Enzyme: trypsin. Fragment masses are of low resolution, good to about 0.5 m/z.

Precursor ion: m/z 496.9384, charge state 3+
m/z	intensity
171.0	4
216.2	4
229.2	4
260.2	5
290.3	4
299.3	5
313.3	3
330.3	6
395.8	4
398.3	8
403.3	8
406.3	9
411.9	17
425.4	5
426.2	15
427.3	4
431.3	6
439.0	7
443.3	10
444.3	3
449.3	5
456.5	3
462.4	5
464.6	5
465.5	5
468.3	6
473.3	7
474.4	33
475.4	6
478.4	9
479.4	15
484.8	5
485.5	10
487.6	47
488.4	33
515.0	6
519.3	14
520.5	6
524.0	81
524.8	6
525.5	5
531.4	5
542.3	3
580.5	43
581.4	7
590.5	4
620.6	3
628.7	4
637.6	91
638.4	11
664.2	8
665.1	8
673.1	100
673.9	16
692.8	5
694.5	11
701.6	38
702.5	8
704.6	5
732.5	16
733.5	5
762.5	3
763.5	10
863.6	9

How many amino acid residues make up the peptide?
16 amino acid residues.

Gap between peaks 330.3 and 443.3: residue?
The gap comes to 113.0. The residue that fits is leucine or isoleucine (L/I), residue mass 113.1.

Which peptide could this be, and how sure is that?
SGANLVAATGTDVGKK
How sure: 0.99

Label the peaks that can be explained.
673.1 = y14^2; 637.6 = y13^2; 524.0 = y11^2; 580.5 = y12^2; 701.6 = y15^2; 474.4 = y10^2; 426.2 = b5-17; 443.3 = b5; 664.2 = y14-18^2 or y14-17^2; 403.3 = y8^2; 439.0 = y9^2; 431.3 = y4; 330.3 = b4; 427.3 = b5-17 isotope; 542.3 = b6; 444.3 = b5 isotope

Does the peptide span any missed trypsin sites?
Missed cleavage count: 1; located after K15.

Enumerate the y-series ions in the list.
y4, y8, y9, y10, y11, y12, y13, y14 and y15.

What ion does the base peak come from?
For m/z 673.1, the assignment is y14^2: the last 14 residues (ANLVAATGTDVGKK), charge 2+.

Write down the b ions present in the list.
b4, b5 and b6.